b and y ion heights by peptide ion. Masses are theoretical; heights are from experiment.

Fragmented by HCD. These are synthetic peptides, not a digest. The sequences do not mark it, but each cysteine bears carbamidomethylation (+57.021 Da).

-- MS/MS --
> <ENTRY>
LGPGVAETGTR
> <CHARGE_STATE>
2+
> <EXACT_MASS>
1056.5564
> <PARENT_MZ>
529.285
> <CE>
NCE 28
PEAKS
171.113: 6 b2
175.119: 2 y1
268.166: 1 b3
325.187: 4 b4
333.188: 2 y3
424.255: 7 b5
434.236: 4 y4
444.233: 100 y9^2
472.743: 25 y10^2
495.293: 1 b6
563.278: 7 y5
624.335: 2 b7
634.315: 30 y6
733.384: 6 y7
790.405: 7 y8
887.458: 4 y9
944.480: 4 y10

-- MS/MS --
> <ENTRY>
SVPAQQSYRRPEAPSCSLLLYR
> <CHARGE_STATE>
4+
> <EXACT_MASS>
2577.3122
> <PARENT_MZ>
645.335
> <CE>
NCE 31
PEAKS
175.119: 7 y1
187.108: 13 b2
282.679: 2 y4^2
284.160: 1 b3
338.182: 6 y2
451.266: 18 y3
490.920: 1 b13^3
564.350: 25 y4
590.313: 1 y10^2
611.315: 1 b6
627.665: 1 y15^3
654.834: 1 y11^2
677.434: 5 y5
699.362: 2 y17^3
700.357: 1 b12^2
735.876: 2 b13^2
742.048: 3 y18^3
764.466: 5 y6
765.727: 6 y19^3
781.411: 2 y13^2
784.402: 2 b14^2
798.078: 100 y20^3
827.918: 2 b15^2
907.934: 1 b16^2
924.497: 1 y7
951.450: 4 b17^2
1007.992: 2 b18^2
1064.534: 1 b19^2

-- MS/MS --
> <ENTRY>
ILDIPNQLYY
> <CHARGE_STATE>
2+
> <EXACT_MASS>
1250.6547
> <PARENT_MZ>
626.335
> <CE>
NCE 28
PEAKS
182.081: 83 y1
227.175: 30 b2
342.202: 100 b3
345.145: 81 y2
455.286: 19 b4
552.339: 4 b5
666.382: 4 b6
794.441: 84 b7
797.383: 57 y6
907.525: 68 b8
1070.588: 18 b9

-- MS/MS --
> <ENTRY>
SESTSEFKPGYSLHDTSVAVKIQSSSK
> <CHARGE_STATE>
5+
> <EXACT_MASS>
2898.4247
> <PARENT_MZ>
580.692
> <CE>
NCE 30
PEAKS
147.113: 22 y1
161.092: 24 y3^2
217.082: 100 b2
234.145: 4 y2
389.227: 24 y7^2
405.162: 6 b4
408.209: 16 y4
496.267: 21 y14^3
536.267: 27 y5
617.327: 4 y17^3
617.854: 17 y12^2
636.334: 6 y18^3
649.352: 49 y6
668.685: 67 y19^3
675.367: 44 y13^2
711.383: 22 y20^3
743.897: 28 y14^2
760.406: 17 y21^3
777.446: 31 y7
803.420: 10 y22^3
832.431: 23 y23^3
860.426: 19 b24^3
876.515: 10 y8
947.552: 16 y9
953.997: 11 y18^2
1002.523: 36 y19^2

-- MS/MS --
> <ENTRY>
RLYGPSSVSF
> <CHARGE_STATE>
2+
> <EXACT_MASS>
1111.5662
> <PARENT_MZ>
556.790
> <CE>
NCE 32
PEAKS
166.086: 84 y1
253.118: 100 y2
270.192: 3 b2
294.169: 3 b5^2
381.201: 2 b7^2
433.256: 9 b3
474.251: 14 b9^2
490.277: 24 b4
674.362: 18 b6
761.394: 89 b7
860.462: 84 b8
947.495: 38 b9

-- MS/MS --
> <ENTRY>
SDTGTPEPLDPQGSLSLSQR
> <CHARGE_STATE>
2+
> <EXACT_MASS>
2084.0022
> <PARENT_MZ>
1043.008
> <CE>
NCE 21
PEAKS
175.119: 5 y1
303.178: 4 y2
304.114: 2 b3
361.135: 1 b4
390.210: 19 y3
462.183: 26 b5
503.294: 5 y4
536.791: 1 y10^2
559.236: 1 b6
590.326: 11 y5
688.278: 29 b7
699.373: 9 y13^2
703.410: 5 y6
790.442: 3 y7
812.420: 100 y15^2
847.463: 8 y8
862.944: 7 y16^2
891.455: 8 y17^2
898.415: 11 b9
941.979: 10 y18^2
975.522: 1 y9
1013.442: 39 b10
1072.575: 65 y10
1187.601: 15 y11
1238.554: 3 b12
1295.575: 2 b13
1300.686: 1 y12
1382.607: 1 b14
1397.738: 40 y13
1495.691: 4 b15
1526.781: 1 y14
1582.723: 1 b16
1623.834: 19 y15
1695.807: 4 b17
1782.839: 1 b18